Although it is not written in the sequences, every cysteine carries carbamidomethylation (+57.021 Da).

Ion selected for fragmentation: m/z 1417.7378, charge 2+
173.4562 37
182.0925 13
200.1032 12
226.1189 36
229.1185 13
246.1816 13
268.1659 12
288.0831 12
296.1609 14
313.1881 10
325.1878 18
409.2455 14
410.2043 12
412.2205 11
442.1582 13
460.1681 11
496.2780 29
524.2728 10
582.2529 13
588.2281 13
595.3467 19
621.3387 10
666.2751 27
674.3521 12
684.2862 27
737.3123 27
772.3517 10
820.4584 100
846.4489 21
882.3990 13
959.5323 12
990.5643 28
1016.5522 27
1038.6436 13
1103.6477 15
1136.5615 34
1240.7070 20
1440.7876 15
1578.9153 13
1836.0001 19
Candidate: QAIDGDTAQVGPQIAEHLGLPQVSYVK
Probability: 99%
Alternative assignments: -
Modifications: none
Chemical formula: C125H200N34O41
Calculated monoisotopic mass: 2833.4610 Da
Matched intensity: 67%
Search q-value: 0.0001
Taxon: Fusobacterium nucleatum
Observed mass: 2833.461 Da
Order taken from the database: Q1-A2, D4-A8, Q9-V10, G11-I14, A15-E16, G19-L20, P21-Q22, V26-K27
Peak assignments:
173.4562 37 n/a
182.0925 13 b2-H2O
200.1032 12 b2
226.1189 36 internal PQ
229.1185 13 internal ID
246.1816 13 y2
268.1659 12 internal GLP
288.0831 12 internal DGD
296.1609 14 b3-NH3
313.1881 10 b3
325.1878 18 internal PQV
409.2455 14 y3
410.2043 12 b4-H2O
412.2205 11 internal PQVS
442.1582 13 n/a
460.1681 11 n/a
496.2780 29 y4
524.2728 10 n/a
582.2529 13 b6-H2O
588.2281 13 n/a
595.3467 19 y5
621.3387 10 n/a
666.2751 27 n/a
674.3521 12 internal PQVSYV
684.2862 27 b7-NH3
737.3123 27 n/a
772.3517 10 b8
820.4584 100 y7
846.4489 21 n/a
882.3990 13 b9-H2O
959.5323 12 y18-NH3++
990.5643 28 y9
1016.5522 27 n/a
1038.6436 13 n/a
1103.6477 15 y10
1136.5615 34 n/a
1240.7070 20 y11
1440.7876 15 y13
1578.9153 13 n/a
1836.0001 19 y17

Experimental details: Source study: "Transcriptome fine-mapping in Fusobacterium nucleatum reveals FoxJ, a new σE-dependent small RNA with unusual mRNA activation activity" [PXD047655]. Source species: Fusobacterium nucleatum subsp. nucleatum ATCC 23726. Recorded for this sample: strain: ATCC 23726; material: cells; genome: NZ_CP028109.1. Protease for the digest: trypsin. Which instrument and fragmentation? Orbitrap Fusion and HCD.